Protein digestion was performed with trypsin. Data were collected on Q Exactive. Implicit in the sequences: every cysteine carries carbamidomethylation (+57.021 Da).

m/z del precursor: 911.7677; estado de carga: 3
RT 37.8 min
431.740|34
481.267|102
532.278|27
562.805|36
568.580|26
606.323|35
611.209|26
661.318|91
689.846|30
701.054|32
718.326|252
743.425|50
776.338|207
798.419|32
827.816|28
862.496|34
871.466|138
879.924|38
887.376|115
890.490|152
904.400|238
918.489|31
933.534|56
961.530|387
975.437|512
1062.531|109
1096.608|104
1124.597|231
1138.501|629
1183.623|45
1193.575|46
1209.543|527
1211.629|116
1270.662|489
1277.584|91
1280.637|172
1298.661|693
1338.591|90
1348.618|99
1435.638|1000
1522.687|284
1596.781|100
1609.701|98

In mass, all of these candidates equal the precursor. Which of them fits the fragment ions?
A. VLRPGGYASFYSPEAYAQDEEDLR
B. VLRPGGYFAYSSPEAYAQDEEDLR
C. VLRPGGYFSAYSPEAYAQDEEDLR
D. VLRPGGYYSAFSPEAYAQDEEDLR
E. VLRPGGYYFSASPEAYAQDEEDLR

B, sequence VLRPGGYFAYSSPEAYAQDEEDLR.

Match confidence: 0.99
Ion assignments: 481.27 is b9++, 532.28 is y4, 562.81 is b10++, 606.32 is b11++, 661.32 is y5, 689.85 is b13-NH3++, 718.33 is y12++, 743.43 is b7, 776.34 is y6, 862.50 is a8, 879.92 is b16++, 887.38 is y7-NH3, 890.49 is b8, 904.40 is y7, 933.53 is a9, 961.53 is b9, 975.44 is y8, 1124.60 is b10, 1138.50 is y9, 1209.54 is y10, 1211.63 is b11, 1270.66 is a12, 1280.64 is b12-H2O, 1298.66 is b12, 1338.59 is y11, 1435.64 is y12, 1522.69 is y13, 1609.70 is y14